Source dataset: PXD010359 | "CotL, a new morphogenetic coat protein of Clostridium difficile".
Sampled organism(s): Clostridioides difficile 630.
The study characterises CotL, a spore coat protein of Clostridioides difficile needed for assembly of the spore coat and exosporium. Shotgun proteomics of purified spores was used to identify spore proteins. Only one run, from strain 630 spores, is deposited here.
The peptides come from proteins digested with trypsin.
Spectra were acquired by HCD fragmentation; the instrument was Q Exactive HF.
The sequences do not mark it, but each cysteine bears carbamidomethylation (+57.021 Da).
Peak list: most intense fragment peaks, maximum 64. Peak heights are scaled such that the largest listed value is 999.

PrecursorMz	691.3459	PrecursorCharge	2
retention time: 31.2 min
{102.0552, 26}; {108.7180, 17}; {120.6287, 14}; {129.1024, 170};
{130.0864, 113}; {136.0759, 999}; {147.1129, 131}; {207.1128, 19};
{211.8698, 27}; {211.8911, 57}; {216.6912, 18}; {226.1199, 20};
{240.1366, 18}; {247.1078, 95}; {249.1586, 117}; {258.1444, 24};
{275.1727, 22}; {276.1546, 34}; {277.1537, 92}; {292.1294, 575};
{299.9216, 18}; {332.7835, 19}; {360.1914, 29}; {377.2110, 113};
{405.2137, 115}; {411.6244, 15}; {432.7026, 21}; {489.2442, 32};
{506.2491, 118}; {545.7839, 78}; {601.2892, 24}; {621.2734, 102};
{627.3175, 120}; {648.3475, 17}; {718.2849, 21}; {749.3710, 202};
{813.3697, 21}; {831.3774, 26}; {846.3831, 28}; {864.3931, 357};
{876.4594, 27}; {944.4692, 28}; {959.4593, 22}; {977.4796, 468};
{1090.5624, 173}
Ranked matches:
* GAYLLDKDETEK - firm
Calculated monoisotopic mass: 1380.6773 Da; Error: -0.0 ppm; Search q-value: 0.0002; From protein: Aldehyde-alcohol dehydrogenase (adhE1, Q184F6); Position in protein: 273-284; Taxon: Clostridioides difficile; Order taken from the database: G1-A2, E9-T10
Peak identities: [(102.0552, "Imm-E"), (129.1024, "y1-H2O"), (130.0864, "y1-NH3"), (136.0759, "Imm-Y"), (147.1129, "y1"), (249.1586, "YL-CO internal"), (258.1444, "y2-H2O"), (276.1546, "y2"), (277.1537, "YL internal"), (292.1294, "b3"), (405.2137, "b4"), (432.7026, "y7++"), (489.2442, "y8++"), (506.2491, "y4"), (545.7839, "y9++"), (621.2734, "y5"), (627.3175, "y10++"), (749.3710, "y6"), (846.3831, "y7-H2O"), (864.3931, "y7"), (959.4593, "y8-H2O"), (977.4796, "y8"), (1090.5624, "y9")]